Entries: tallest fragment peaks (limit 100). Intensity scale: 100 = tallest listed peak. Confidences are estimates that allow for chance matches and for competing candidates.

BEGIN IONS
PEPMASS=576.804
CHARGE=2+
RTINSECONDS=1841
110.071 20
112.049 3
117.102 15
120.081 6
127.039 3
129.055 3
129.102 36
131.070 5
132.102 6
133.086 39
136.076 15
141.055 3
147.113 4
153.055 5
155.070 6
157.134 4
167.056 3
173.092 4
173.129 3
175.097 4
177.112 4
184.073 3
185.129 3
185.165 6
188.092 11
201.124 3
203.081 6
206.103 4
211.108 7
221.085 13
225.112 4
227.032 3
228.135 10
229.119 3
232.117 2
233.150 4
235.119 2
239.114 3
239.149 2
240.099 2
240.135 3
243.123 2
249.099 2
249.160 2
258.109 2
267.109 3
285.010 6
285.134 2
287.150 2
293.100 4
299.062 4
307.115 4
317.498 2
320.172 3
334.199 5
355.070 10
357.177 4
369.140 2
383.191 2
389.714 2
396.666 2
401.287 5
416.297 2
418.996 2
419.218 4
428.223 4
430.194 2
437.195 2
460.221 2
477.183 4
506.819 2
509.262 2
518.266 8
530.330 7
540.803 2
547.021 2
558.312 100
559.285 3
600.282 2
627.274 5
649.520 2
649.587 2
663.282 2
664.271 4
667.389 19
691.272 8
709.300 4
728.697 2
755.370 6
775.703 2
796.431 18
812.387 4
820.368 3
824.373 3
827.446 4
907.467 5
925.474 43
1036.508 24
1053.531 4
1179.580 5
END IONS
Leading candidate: VQEEHERIL
Estimated probability: 0.99
Mods: none
Molecular formula: C49H81N15O17
Calculated mass: 1151.5935 Da
Share of listed intensity explained: 28%
Protein match: Ras GTPase-activating-like protein IQGAP1 (IQGAP1, P46940)
Residues: 532-540
Organism: Homo sapiens
Neutral mass: 1151.593 Da
Peaks accounted for: Imm-H 110.071 | y1 132.102 | b2-NH3 211.108 | b2 228.135 | y5^2 334.199 | b3 357.177 | y6-H2O^2 389.714 | y3 401.287 | y8-H2O^2 518.266 | y4 530.330 | y5 667.389 | y6 796.431 | y7-H2O 907.467 | y7 925.474 | y8-NH3 1036.508 | y8 1053.531

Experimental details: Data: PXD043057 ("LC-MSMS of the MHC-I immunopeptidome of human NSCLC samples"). This one is from Homo sapiens. Recorded for this sample: material: lung tumor tissue; clinical group: non-small cell lung carcinoma; extract: MHC class I immunoprecipitation (W6/32), eluted peptides. Take into account that no protease digestion was applied to these peptides. The spectra were recorded on orbitrap.